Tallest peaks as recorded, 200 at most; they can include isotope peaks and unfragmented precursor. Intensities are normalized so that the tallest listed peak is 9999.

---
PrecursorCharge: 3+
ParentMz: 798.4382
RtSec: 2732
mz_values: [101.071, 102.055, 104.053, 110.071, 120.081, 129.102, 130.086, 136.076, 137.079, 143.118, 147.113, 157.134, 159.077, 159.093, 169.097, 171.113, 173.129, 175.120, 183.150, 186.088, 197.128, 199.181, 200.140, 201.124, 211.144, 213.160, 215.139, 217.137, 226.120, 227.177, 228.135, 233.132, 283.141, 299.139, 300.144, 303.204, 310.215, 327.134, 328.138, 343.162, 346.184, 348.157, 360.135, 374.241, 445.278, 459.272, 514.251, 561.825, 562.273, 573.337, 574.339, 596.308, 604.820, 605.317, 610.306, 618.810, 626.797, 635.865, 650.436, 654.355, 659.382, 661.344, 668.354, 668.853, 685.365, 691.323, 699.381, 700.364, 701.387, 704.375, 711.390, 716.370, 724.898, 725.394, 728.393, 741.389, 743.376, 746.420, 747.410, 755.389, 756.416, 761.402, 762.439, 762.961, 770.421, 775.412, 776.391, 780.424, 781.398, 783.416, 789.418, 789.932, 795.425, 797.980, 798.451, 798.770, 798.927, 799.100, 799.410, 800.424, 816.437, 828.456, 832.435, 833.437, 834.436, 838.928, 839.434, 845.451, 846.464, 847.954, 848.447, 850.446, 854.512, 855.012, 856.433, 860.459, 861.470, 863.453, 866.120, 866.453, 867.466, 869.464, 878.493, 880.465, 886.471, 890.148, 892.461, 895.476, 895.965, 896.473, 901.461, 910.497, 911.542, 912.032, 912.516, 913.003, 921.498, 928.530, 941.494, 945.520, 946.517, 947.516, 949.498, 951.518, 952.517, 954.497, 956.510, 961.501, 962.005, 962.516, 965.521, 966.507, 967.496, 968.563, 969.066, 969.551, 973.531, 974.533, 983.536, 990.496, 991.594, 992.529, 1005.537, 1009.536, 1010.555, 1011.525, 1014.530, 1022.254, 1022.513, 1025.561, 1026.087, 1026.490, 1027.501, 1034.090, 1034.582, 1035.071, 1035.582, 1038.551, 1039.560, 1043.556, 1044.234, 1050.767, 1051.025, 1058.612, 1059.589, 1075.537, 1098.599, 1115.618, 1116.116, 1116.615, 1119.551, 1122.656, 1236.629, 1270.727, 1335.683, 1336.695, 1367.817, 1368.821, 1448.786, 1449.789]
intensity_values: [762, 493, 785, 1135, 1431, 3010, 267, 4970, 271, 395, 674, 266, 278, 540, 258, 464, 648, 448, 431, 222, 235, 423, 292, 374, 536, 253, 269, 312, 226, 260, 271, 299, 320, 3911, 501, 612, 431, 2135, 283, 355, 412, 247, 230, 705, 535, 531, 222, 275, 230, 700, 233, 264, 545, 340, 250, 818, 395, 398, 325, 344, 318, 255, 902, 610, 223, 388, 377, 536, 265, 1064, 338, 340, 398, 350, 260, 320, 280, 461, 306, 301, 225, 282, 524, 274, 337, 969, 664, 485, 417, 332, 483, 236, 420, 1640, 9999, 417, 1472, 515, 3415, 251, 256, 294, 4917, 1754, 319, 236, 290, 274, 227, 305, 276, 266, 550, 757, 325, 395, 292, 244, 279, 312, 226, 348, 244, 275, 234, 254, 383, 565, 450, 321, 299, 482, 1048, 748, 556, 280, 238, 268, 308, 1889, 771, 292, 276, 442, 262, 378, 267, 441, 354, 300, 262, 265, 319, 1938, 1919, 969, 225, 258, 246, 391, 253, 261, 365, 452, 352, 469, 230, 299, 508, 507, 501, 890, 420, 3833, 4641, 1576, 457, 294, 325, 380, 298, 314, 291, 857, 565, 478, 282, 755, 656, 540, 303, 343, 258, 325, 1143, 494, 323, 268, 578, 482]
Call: YYMNNIARPLVLLGAMQAAGVK (very likely)
Modified residues: none
Cleavages seen: 18 of 21
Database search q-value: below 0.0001
From protein: UDP-glucose 4-epimerase (Amuc_1125, B2UR66)
Neutral mass: 2392.293 Da
Order not fixed by the main ion series: I6-R8, G20-V21
Ions assigned:
ion	m/z
Q immonium	101.071
M immonium	104.053
y1-H2O	129.102
y1-NH3	130.086
Y immonium	136.076
Y immonium isotope	137.079
internal LG-CO	143.118
y1	147.113
internal LG	171.113
internal PL-CO	183.150
internal LL-CO	199.181
internal NI-CO	200.140
internal PL	211.144
internal LV	213.160
internal LL	227.177
internal NI	228.135
a2	299.139
a2 isotope	300.144
y3	303.204
internal PLV	310.215
b2	327.134
b2 isotope	328.138
internal MNN	360.135
y4	374.241
y5	445.278
b9 2+	562.273
y6	573.337
y6 isotope	574.339
b10-NH3 2+	610.306
b10 2+	618.810
b11 2+	668.354
b11 2+ isotope	668.853
y7	704.375
b12-NH3 2+	716.370
b12 2+	724.898
b12 2+ isotope	725.394
y8	775.412
y9	832.435
y9 isotope	833.437
y9 2nd isotope	834.436
b15 2+	845.451
y17 2+	854.512
y17 2+ isotope	855.012
y18 2+	911.542
y10	945.520
y10 isotope	946.517
y10 2nd isotope	947.516
b17-NH3 2+	966.507
y19 2+	968.563
y19 2+ isotope	969.066
y20-NH3 2+	1025.561
b8	1026.490
b8 isotope	1027.501
y20 2+	1034.090
y11	1058.612
y21 2+	1115.618
y21 2+ isotope	1116.116
y21 2+ 2nd isotope	1116.615
b10	1236.629
b11	1335.683
b11 isotope	1336.695
y14	1367.817
y14 isotope	1368.821
b12	1448.786
b12 isotope	1449.789

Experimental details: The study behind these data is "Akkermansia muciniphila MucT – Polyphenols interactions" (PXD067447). The sample was obtained from Akkermansia muciniphila ATCC BAA-835. Recorded for this sample: strain: MucT (ATCC BAA-835); material: cells; medium: basal medium; treatment: vehicle control; time: 21 h. Proteins were digested with trypsin. MS2 spectra: HCD, acquired on Orbitrap Exploris 480.